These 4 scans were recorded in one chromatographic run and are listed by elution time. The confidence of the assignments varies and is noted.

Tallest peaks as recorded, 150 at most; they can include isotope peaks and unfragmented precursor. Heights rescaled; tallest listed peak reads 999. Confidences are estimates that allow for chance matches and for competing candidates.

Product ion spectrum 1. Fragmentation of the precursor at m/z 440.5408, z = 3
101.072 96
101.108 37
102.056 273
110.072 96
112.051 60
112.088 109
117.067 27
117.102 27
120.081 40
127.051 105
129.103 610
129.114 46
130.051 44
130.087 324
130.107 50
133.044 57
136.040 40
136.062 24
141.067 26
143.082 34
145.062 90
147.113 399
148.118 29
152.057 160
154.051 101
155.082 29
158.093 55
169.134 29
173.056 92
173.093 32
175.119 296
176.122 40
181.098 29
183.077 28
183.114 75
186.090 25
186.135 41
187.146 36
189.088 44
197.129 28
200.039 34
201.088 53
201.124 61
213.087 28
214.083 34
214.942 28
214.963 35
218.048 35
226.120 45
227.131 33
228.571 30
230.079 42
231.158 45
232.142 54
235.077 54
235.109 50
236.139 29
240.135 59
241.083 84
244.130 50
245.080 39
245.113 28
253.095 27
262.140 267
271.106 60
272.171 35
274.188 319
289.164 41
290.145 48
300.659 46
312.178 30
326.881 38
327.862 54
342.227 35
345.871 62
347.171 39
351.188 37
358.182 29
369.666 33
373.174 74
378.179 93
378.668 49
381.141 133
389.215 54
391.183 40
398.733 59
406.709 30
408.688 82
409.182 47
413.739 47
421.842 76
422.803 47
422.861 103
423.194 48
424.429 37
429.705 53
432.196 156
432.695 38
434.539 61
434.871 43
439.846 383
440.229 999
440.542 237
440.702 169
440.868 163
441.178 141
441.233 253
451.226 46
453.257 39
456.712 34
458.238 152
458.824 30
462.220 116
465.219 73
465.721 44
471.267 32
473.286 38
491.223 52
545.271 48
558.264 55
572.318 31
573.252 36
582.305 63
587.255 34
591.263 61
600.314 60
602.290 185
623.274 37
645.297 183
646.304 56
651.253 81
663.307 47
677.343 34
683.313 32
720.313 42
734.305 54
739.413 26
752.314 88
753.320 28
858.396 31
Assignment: (cam)-RKEEEEAEDK - 0.65
Peaks accounted for:
* 129.103 = y1-H2O
* 147.113 = y1
* 130.087 = y1-NH3
* 102.056 = imm(E)
* 262.140 = y2
* 440.542 = p³⁺
* 462.220 = y4
* 112.088 = imm(R-NH3)
* 373.174 = y3-H2O
* 465.219 = b7²⁺
* 582.305 = b4-H2O
* 434.539 = p-H2O³⁺
* 591.263 = y5
* 600.314 = b4
* 429.705 = b6²⁺
* 244.130 = y2-H2O
* 300.659 = b4²⁺
* 129.114 = imm(R)
* 465.721 = b7²⁺ M+1
* 434.871 = p-H2O³⁺ M+1
* 720.313 = y6
* 186.135 = a1
* 391.183 = y3
* 453.257 = b3-H2O
* 101.108 = imm(K)
* 573.252 = y5-H2O
* 342.227 = b2
* 587.255 = b9²⁺
* 456.712 = b7-NH3²⁺
* 227.131 = b3-H2O²⁺
* 471.267 = b3
* 858.396 = b6
* 572.318 = a4
* 236.139 = b3²⁺
* 148.118 = y1 M+1
* 245.113 = y2-NH3

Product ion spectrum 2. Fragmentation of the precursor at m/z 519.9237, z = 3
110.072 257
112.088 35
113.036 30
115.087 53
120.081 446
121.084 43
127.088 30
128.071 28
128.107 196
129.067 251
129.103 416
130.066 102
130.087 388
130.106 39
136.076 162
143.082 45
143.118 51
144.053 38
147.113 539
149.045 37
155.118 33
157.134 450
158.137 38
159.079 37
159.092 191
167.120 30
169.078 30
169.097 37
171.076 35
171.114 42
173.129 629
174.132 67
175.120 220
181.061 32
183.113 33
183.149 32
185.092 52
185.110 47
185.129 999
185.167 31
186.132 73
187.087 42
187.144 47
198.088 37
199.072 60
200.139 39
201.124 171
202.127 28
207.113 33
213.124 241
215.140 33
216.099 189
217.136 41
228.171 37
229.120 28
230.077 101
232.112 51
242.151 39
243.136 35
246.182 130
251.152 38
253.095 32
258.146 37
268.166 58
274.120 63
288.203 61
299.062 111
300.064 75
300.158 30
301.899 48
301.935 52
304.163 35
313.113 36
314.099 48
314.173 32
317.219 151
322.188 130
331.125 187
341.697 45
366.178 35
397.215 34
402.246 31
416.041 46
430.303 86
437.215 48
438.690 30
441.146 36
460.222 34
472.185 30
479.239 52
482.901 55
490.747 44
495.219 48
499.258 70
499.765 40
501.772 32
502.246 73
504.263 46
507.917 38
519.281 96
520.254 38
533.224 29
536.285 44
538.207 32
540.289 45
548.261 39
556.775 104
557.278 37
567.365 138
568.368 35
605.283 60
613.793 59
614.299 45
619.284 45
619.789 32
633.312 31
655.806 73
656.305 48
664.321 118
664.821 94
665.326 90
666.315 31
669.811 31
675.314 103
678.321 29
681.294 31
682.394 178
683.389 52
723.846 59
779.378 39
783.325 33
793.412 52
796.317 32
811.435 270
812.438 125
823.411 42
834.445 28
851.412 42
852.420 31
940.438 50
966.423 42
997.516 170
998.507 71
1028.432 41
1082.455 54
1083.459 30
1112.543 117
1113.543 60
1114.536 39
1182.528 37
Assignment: NLTNDWEDHLAVK via the M+3 peak - 0.75; N(deam)LTNDWEDHLAVK via the M+2 peak - 0.15
Peaks accounted for (first sequence):
* 147.113 = y1
* 129.103 = y1-H2O
* 130.087 = y1-NH3
* 811.435 = y7
* 110.072 = imm(H)
* 159.092 = imm(W)
* 331.125 = int(TND)
* 682.394 = y6
* 997.516 = y8
* 317.219 = y3
* 567.365 = y5
* 246.182 = y2
* 322.188 = int(HLA)
* 812.438 = y7 M+1
* 664.321 = y11²⁺
* 1112.543 = y9
* 556.775 = y9²⁺
* 664.821 = y11²⁺ M+1
* 665.326 = y11²⁺ M+2
* 430.303 = y4
* 655.806 = y11-NH3²⁺
* 499.258 = y8²⁺
* 1113.543 = y9 M+1
* 605.283 = y10-NH3²⁺
* 613.793 = y10²⁺
* 437.215 = int(DHLA)
* 495.219 = int(EDHL)
* 656.305 = y11-NH3²⁺ M+1
* 614.299 = y10²⁺ M+1
* 341.697 = y6²⁺
* 490.747 = y8-NH3²⁺
* 200.139 = a2
* 1114.536 = y9 M+2
* 548.261 = y9-NH3²⁺
* 130.106 = y1-H2O M+1
* 228.171 = y2-H2O
* 557.278 = y9²⁺ M+1
* 313.113 = int(TND-H2O)
* 568.368 = y5 M+1
* 366.178 = int(DHL)
* 397.215 = y7-H2O²⁺

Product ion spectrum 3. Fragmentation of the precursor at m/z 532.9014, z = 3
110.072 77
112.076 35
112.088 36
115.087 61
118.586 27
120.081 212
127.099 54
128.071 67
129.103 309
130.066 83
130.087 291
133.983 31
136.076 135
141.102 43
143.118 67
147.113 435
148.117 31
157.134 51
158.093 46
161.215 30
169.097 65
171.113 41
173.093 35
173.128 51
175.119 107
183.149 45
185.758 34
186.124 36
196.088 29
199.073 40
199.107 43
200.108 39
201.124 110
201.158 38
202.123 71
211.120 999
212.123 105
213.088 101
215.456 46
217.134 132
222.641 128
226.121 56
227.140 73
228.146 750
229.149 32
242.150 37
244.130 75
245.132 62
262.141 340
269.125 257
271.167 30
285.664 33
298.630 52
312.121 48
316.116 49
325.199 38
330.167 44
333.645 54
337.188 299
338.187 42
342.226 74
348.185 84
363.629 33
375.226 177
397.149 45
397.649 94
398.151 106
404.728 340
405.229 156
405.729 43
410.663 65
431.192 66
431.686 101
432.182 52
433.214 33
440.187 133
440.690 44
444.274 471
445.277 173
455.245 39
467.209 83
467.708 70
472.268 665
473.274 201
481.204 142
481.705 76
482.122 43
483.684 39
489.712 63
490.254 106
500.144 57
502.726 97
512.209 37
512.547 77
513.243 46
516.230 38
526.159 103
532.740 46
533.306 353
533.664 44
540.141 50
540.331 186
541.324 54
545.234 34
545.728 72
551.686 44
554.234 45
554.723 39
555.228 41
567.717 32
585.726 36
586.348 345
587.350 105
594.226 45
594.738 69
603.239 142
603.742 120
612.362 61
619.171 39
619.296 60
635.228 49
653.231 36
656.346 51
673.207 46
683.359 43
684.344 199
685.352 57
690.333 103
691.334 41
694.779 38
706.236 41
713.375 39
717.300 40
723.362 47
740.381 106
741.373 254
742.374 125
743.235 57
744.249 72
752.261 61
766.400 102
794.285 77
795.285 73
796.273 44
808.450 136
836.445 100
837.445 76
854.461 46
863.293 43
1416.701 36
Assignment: ARPFPDGLAEDIDK with an iron(III) ion in place of three protons (+52.911 Da) (unlocalised) - 0.90
Peaks accounted for:
* 211.120 = b2-NH3
* 228.146 = b2
* 472.268 = b4
* 444.274 = a4
* 147.113 = y1
* 262.141 = y2
* 129.103 = y1-H2O
* 130.087 = y1-NH3
* 120.081 = imm(F)
* 473.274 = b4 M+1
* 375.226 = y3
* 445.277 = a4 M+1
* 603.239 = b11-NH3²⁺
* 603.742 = b11-NH3²⁺ M+1
* 490.254 = y4
* 212.123 = b2-NH3 M+1
* 690.333 = y6
* 397.649 = b7²⁺
* 794.285 = b7
* 244.130 = y2-H2O
* 795.285 = b7 M+1
* 489.712 = b9²⁺
* 619.296 = y5
* 316.116 = int(AED)
* 554.234 = b10²⁺
* 691.334 = y6 M+1
* 455.245 = b4-NH3
* 325.199 = b3
* 242.150 = int(GLA)
* 112.088 = imm(R-NH3)
* 229.149 = b2 M+1
* 148.117 = y1 M+1

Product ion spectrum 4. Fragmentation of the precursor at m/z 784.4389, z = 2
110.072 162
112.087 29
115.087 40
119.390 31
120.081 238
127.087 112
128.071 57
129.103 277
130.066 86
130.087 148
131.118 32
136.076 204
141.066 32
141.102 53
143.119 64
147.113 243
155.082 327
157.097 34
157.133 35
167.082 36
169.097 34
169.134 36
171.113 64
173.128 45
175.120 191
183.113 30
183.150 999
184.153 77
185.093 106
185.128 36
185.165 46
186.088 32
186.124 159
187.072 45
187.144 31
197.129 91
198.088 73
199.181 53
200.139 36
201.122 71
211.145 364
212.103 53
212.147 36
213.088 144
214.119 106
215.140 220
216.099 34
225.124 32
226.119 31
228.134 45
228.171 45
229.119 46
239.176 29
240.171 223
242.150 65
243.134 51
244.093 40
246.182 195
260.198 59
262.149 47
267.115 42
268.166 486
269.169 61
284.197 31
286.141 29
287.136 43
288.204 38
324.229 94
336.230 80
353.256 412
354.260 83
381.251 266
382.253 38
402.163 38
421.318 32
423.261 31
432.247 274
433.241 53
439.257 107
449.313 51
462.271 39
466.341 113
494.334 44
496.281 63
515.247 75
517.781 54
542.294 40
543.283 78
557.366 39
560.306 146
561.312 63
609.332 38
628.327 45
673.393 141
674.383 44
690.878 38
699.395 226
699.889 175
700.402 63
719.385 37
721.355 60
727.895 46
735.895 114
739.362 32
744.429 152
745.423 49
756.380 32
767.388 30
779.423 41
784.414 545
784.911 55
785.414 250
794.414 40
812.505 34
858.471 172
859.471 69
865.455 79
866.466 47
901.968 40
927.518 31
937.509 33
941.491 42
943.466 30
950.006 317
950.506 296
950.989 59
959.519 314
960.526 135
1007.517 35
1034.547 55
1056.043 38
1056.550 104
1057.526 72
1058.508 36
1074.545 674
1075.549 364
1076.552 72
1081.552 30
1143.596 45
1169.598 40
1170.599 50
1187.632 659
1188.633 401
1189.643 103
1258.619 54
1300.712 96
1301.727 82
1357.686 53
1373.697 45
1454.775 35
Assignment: IGPILDTNALQGEVK - 0.99
Peaks accounted for:
* 183.150 = int(PI-CO)
* 1074.545 = y10
* 1187.632 = y11
* 268.166 = b3
* 353.256 = a4
* 1188.633 = y11 M+1
* 1075.549 = y10 M+1
* 211.145 = int(PI)
* 155.082 = int(GP)
* 959.519 = y9
* 129.103 = y1-H2O
* 432.247 = y4
* 381.251 = b4
* 147.113 = y1
* 240.171 = a3
* 246.182 = y2
* 858.471 = y8
* 744.429 = y7
* 130.087 = y1-NH3
* 560.306 = y5
* 673.393 = y6
* 960.526 = y9 M+1
* 466.341 = a5
* 127.087 = int(GP-CO)
* 439.257 = int(PILD)
* 1189.643 = y11 M+2
* 1300.712 = y12
* 324.229 = int(PIL)
* 354.260 = a4 M+1
* 1301.727 = y12 M+1
* 543.283 = y5-NH3
* 184.153 = int(PI-CO) M+1
* 198.088 = int(TN-H2O)
* 1076.552 = y10 M+2
* 1057.526 = y10-NH3
* 201.122 = int(LD-CO)
* 859.471 = y8 M+1
* 242.150 = int(LQ)
* 171.113 = b2
* 143.119 = a2
* 561.312 = y5 M+1
* 269.169 = b3 M+1
* 1170.599 = y11-NH3
* 229.119 = int(LD)
* 727.895 = y14²⁺
* 228.171 = y2-H2O
* 187.072 = int(GE)
* 494.334 = b5
* 287.136 = int(TNA)
* 542.294 = y5-H2O
* 382.253 = b4 M+1
* 690.878 = y13-NH3²⁺
* 402.163 = int(DTNA)
* 719.385 = y14-NH3²⁺
* 212.147 = int(PI) M+1
* 185.128 = int(AL)
* 157.133 = int(AL-CO)
* 216.099 = int(TN)
* 186.088 = int(NA)
* 286.141 = int(GEV)

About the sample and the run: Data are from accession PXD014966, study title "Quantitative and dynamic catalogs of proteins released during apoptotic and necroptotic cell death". This sample is of Homo sapiens origin. Digestion enzyme: trypsin. The data were collected using HCD fragmentation.